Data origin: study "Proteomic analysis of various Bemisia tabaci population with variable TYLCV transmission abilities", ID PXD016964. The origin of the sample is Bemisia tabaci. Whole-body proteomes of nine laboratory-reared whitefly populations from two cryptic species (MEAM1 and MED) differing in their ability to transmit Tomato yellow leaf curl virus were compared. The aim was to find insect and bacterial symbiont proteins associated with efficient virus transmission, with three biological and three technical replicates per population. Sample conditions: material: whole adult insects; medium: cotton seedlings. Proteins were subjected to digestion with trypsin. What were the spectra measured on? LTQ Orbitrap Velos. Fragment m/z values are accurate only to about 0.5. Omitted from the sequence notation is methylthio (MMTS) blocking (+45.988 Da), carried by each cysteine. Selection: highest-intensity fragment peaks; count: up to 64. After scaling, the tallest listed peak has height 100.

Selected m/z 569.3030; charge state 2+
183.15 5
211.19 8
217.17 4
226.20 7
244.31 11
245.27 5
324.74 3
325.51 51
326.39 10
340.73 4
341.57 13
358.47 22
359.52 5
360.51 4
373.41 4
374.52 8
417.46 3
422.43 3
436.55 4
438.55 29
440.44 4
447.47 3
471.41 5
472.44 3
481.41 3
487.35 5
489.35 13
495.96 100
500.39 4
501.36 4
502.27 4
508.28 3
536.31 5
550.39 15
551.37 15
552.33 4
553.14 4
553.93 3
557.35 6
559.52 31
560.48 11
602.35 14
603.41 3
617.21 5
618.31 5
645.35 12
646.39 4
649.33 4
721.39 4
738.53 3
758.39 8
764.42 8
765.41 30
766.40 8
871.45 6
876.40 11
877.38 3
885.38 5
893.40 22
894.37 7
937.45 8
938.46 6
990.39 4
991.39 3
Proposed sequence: FPQYLDNIK (0.99)
Elemental formula: C54H80N12O15; Monoisotopic mass: 1136.5866 Da; Intensity explained: 37%; Source protein: Adenosylhomocysteinase (BEMITA_LOCUS2048, A0A7S5LJW1); Organism: Bemisia tabaci; Order not fixed by the main ion series: N7-K9
Assigned peaks:
y(4) 489.35
y(5) 602.35
y(6) 765.41
y(7) 893.40
y(8)²⁺ 495.96
b(4) 536.31
b(5) 649.33
b(6) 764.42
y(7)-NH3 876.40
a(2) 217.17
a(4) 508.28
y(5)+i 603.41
y(6)+i 766.40
y(7)-NH3+i 877.38
y(7)+i 894.37